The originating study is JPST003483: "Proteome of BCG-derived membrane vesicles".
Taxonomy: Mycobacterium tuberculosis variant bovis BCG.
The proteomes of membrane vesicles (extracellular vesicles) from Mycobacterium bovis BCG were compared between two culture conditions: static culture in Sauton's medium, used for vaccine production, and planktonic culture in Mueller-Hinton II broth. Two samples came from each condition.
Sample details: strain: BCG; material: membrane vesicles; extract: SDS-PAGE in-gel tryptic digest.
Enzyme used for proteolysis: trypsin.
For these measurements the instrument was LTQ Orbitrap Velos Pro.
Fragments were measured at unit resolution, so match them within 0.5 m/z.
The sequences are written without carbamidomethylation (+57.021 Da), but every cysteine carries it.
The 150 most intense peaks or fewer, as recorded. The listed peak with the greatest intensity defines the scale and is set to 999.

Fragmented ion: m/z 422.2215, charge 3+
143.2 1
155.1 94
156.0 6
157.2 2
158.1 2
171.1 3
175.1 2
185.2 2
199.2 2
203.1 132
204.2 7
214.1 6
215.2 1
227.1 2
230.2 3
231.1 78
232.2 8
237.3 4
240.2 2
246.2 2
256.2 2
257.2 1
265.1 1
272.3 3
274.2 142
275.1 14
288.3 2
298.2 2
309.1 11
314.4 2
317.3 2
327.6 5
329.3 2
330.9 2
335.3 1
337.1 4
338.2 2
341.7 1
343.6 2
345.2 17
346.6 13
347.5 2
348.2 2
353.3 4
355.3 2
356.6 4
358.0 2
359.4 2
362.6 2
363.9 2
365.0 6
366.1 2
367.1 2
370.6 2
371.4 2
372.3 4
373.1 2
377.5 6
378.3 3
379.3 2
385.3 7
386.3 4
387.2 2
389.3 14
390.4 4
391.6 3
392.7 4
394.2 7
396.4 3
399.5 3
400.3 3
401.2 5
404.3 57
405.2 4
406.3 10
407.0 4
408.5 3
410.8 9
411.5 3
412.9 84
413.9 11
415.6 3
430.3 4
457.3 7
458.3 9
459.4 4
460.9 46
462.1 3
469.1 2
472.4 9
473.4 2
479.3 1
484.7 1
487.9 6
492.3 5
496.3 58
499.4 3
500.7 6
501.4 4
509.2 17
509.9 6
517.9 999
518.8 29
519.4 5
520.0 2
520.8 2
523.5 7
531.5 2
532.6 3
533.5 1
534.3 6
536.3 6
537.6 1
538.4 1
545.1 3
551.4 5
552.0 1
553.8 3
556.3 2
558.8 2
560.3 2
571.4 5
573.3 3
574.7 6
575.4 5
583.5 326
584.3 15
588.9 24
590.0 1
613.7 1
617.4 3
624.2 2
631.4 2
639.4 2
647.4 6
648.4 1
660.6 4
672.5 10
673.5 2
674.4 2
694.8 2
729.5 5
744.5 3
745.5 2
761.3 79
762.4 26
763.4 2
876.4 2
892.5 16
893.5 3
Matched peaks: y(2) 274.2; y(6)²⁺ 404.3; y(7)²⁺ 460.9; y(8)²⁺ 517.9; y(9)²⁺ 583.5; b(2) 231.1; b(8)²⁺ 496.3; a(2) 203.1
ID: VMNLDRFDVR
Estimated probability: 0.99
Modifications: none
Chemical formula: C54H89N17O16S
Cleavages seen: 5 of 9
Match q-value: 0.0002
Taxon: Mycobacterium tuberculosis
Residues whose order the peaks leave open: D5-D8, V9-R10